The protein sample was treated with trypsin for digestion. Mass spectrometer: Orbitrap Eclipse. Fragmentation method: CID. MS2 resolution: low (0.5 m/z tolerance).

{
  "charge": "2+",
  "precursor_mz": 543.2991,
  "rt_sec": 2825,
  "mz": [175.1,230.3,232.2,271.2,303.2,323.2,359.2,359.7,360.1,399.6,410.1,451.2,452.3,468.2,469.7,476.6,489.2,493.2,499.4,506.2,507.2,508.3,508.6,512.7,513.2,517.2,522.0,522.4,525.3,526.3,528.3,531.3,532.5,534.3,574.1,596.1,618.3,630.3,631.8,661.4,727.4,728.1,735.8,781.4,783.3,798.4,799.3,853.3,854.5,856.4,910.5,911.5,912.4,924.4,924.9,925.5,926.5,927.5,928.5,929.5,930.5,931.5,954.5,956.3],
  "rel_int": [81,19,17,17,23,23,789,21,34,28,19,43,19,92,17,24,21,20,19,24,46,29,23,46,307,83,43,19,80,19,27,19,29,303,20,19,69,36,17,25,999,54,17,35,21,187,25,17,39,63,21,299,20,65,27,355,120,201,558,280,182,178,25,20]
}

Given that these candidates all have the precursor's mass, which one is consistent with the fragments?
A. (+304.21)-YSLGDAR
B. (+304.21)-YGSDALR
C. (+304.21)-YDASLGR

Selected: B, (+304.21)-YGSDALR. b and y ions with a match: 5 for A, 8 for B and 6 for C.

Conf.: 95%
Fragment ions:
mz,ion
175.1,y1
359.2,y3
468.2,b1
507.2,b2-H2O
525.3,b2
526.3,b2 13C
534.3,prec-H2O^2
618.3,y6
727.4,b4
798.4,b5
799.3,b5 13C
911.5,b6
912.4,b6 13C